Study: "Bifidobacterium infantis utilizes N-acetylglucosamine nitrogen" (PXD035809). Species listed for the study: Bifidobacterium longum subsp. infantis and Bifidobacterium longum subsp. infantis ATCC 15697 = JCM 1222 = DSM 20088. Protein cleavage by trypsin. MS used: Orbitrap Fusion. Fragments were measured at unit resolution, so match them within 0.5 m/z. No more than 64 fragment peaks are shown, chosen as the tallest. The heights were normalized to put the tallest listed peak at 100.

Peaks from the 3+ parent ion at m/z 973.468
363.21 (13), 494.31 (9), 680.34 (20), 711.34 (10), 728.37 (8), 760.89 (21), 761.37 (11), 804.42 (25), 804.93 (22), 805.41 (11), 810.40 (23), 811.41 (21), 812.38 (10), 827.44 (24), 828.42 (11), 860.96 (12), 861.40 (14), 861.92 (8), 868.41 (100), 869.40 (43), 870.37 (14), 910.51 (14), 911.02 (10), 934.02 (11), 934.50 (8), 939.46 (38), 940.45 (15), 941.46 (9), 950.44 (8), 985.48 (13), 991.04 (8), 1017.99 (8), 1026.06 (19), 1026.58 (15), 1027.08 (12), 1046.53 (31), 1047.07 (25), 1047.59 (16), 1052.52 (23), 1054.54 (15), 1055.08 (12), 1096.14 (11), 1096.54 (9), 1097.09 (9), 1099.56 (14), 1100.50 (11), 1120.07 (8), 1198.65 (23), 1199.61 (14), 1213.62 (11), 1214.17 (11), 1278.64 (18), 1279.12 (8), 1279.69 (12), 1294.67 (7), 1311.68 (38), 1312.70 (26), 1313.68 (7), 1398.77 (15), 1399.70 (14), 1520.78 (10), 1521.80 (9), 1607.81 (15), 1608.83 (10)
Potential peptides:
  ANVDNDVVSANVLSPEEILAGMDAMSEK (99%)
Elemental formula: C121H200N32O47S2
Source protein: Multifunctional fusion protein (thiE, B7GQ19)
Protein positions: 876-903
Organism: Bifidobacterium longum
Measured neutral mass: 2917.382 Da
Order not fixed by the main ion series: A1-V7, S9-A10, P15-I18, D23-A24, S26-K28
Peak labels:
m/z 868.41: y8
m/z 869.40: y8 M+1
m/z 1311.68: b13
m/z 939.46: y9
m/z 1046.53: y20++
m/z 1312.70: b13 M+1
m/z 827.44: b8
m/z 1198.65: b12
m/z 1052.52: y10
m/z 810.40: b8-NH3
m/z 760.89: y14++
m/z 811.41: y7
m/z 680.34: y6
m/z 1026.06: b20++
m/z 1278.64: b25++
m/z 1398.77: b14
m/z 940.45: y9 M+1
m/z 1607.81: y15
m/z 1054.54: b21++
m/z 861.40: y16++
m/z 1099.56: b11
m/z 910.51: y17++
m/z 1199.61: b12 M+1
m/z 1399.70: b14 M+1
m/z 363.21: y3
m/z 985.48: b10
m/z 1100.50: b11 M+1
m/z 1096.14: y21++
m/z 934.02: b18++
m/z 828.42: b8 M+1
m/z 812.38: y7 M+1
m/z 1608.83: y15 M+1
m/z 1520.78: y14
m/z 711.34: b7-NH3
m/z 494.31: y4
m/z 1521.80: y14 M+1
m/z 1120.07: b22++
m/z 728.37: b7